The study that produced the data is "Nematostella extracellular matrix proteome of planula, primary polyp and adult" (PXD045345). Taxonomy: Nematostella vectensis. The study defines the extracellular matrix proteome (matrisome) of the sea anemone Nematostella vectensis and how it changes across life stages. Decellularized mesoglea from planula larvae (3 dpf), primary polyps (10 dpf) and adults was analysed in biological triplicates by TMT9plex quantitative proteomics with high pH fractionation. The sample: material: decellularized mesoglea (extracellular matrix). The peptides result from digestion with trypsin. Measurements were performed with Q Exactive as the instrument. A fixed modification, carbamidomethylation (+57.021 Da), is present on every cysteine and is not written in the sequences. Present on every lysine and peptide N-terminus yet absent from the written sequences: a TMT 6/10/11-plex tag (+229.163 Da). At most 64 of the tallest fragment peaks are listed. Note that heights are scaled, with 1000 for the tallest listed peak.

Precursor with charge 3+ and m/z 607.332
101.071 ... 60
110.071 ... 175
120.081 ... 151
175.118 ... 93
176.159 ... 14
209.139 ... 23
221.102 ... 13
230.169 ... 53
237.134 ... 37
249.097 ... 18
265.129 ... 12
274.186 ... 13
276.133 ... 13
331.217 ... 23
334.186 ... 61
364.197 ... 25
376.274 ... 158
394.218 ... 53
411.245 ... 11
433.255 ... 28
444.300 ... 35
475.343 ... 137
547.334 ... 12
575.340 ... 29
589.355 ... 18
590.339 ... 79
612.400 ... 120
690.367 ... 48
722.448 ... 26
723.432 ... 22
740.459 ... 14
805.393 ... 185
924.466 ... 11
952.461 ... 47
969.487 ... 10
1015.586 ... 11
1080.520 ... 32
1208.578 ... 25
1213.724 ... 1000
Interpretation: TLMDDFQQHVK [99%]
Mods: only the fixed ones
Chemical formula: C75[13C]8H132N18[15N]2O23S
Explained intensity: 50%
Backbone bonds with an ion: 10 of 10
Neutral mass: 1818.974 Da
Marked peaks:
- y1, 376.27
- y2, 475.34
- y3, 612.40
- y4, 740.46
- y6, 1015.59
- b1, 331.22
- b2, 444.30
- b3, 575.34
- b4, 690.37
- b5, 805.39
- b6, 952.46
- b7, 1080.52
- b8, 1208.58
- y4-18, 722.45
- y4-17, 723.43
- a6, 924.47
- int(HV-28), 209.14
- int(HV), 237.13
- int(FQ), 276.13
- Q immonium, 101.07
- H immonium, 110.07
- F immonium, 120.08
- cleaved tag, 230.17